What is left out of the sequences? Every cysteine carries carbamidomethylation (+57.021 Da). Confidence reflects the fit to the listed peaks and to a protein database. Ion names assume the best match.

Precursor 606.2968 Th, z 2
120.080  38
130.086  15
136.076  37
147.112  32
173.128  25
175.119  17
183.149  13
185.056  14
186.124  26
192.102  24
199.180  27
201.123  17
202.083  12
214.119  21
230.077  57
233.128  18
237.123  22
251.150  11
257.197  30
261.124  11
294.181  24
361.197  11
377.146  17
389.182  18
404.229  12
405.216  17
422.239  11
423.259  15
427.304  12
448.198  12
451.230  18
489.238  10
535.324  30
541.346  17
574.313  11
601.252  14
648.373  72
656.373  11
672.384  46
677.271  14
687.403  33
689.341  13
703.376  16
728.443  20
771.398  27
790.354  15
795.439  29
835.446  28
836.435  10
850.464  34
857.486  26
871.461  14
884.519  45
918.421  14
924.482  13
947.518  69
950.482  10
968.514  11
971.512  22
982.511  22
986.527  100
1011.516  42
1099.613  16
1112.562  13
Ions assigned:
- 147.112: y_1
- 294.181: y_2
- 422.239: y_3
- 535.324: y_4
- 672.384: y_5
- 835.446: y_6
- 982.511: y_7
- 230.077: b_2
- 377.146: b_3
- 677.271: b_5
- 790.354: b_6
- 130.086: y_1-NH3
- 404.229: y_3-H2O
- 405.216: y_3-NH3
- 202.083: a_2
- 448.198: int(FYH)
- 120.080: Imm-F
- 136.076: Imm-Y
Best match: DNFYHLQFK (confident, 99%)
Mods: none; Calculated mass: 1210.5771 Da; Mass error: +1.6 ppm; Bond coverage: 7 of 8; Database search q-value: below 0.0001; From protein: Cilia- and flagella-associated protein 69 ARM repeats domain-containing protein (g.13508, A0A1B6FEC5); Precursor neutral mass: 1210.579 Da
Looks chimeric with: IIEEAQQILR, charge 2, m/z 606.85; its peaks: y_1 175.119, y_6 728.443, y_7 857.486, y_8 986.527, y_9 1099.613

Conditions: Conditions of this sample: organism: Cuerna striata; material: spermatostyles (pooled from several males); extract: SDS-PAGE gel slice, in-gel tryptic digest; fraction: gel slice 2. Proteolysis: trypsin. Analysis was carried out on Orbitrap Fusion Lumos.